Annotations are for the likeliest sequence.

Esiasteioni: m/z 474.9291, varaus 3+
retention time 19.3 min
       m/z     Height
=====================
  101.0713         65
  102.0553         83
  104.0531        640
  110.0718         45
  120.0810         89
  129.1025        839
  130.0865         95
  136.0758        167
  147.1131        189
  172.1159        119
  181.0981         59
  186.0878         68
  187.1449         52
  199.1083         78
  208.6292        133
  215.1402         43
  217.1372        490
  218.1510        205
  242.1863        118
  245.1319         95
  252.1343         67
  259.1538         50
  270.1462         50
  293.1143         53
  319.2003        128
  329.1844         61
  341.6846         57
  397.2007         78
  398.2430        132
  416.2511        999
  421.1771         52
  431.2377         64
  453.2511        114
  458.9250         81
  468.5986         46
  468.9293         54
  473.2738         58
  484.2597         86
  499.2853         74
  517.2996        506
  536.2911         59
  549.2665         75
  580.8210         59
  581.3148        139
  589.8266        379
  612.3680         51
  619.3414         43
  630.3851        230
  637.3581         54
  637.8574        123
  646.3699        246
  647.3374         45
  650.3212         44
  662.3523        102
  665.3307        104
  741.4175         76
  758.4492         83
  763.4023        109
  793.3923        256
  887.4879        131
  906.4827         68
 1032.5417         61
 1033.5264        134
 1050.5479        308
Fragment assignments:
147.1131 → y1 +K
218.1510 → y2 +A
319.2003 → y3 +T
416.2511 → y4 +P
208.6292 → y4^2+
517.2996 → y5 +T
259.1538 → y5^2+
630.3851 → y6 +L
758.4492 → y7 +Q
887.4879 → y8 +E
1050.5479 → y9 +Y
589.8266 → y10^2+ +K
646.3699 → y11^2+ +L
245.1319 → b2 +ML
536.2911 → b4 +KY
665.3307 → b5 +E
793.3923 → b6 +Q
397.2007 → b6^2+
906.4827 → b7 +L
129.1025 → y1-18
130.0865 → y1-17
398.2430 → y4-18
499.2853 → y5-18
612.3680 → y6-18
741.4175 → y7-17
1032.5417 → y9-18
1033.5264 → y9-17
580.8210 → y10-18^2+
581.3148 → y10-17^2+
637.3581 → y11-18^2+
637.8574 → y11-17^2+
217.1372 → a2
468.9293 → prec-18^3+
181.0981 → int TP-18
187.1449 → int LT-28
199.1083 → int TP
215.1402 → int LT
242.1863 → int LK
252.1343 → int PTA-18
270.1462 → int PTA
293.1143 → int YE
549.2665 → int KYEQ
101.0713 → imm(Q)
102.0553 → imm(E)
104.0531 → imm(M)
136.0758 → imm(Y)
Proposed peptide: MLKYEQLTPTAK
Est. probability: 99%
Molecular formula: C64H107N15O19S | Calculated mass: 1421.7588 Da | Precursor error: +4.7 ppm | Organism: Methanococcus maripaludis | Neutral mass: 1421.765 Da | Order not shown by the fragments: none

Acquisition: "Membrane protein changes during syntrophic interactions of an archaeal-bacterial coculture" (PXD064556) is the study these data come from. The study covers Nitratidesulfovibrio vulgaris str. Hildenborough and Methanococcus maripaludis S2. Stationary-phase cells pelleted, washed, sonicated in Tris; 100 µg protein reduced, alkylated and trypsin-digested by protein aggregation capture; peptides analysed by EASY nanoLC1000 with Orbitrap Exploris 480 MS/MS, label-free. Experimental condition: treatment: monoculture; material: whole cells; medium: CCMA medium, anaerobic, 37 °C; time: stationary phase. The peptides result from digestion with trypsin. The peptide ions were fragmented by HCD; the mass spectrometer was Orbitrap Exploris 480.